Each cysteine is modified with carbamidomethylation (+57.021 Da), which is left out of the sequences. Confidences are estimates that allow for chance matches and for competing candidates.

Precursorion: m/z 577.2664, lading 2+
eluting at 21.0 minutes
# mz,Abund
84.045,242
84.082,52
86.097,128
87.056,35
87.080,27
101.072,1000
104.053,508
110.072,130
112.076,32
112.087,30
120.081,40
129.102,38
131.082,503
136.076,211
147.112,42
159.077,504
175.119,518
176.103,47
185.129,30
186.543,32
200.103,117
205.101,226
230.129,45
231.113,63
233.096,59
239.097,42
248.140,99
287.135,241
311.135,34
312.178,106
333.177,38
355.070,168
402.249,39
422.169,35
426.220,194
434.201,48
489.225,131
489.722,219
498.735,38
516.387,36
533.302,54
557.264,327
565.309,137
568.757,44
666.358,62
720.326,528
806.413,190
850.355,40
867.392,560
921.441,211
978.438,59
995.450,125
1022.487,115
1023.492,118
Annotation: 101.072 = imm. Q; 867.392 = y6; 720.326 = y5; 175.119 = y1; 104.053 = imm. M; 159.077 = b2; 131.082 = a2; 557.264 = y4; 84.045 = imm. Q-NH3; 287.135 = b3; 489.722 = y7-NH3++; 136.076 = imm. Y; 426.220 = y3; 110.072 = imm. H; 995.450 = y7; 200.103 = AQ internal; 312.178 = y2; 434.201 = b4; 568.757 = precursor-NH3++; 120.081 = imm. F; 87.056 = imm. N; 112.087 = imm. R-NH3
Putative IDs: {"SAQFYMNHR": "secure, 99%"}
Calculated monoisotopic mass: 1152.5135 Da | Matched intensity: 72% | Backbone bonds with an ion: 7 of 8 | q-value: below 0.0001 | Species: Paracoccus denitrificans | Observed mass: 1152.518 Da

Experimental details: The biological material was derived from Paracoccus denitrificans PD1222. Conditions of this sample: strain: PD1222; material: cells; time: mid-exponential phase; extract: SDS lysate, tryptic peptides (SP3). Digestion was done with trypsin. Measured on Q Exactive.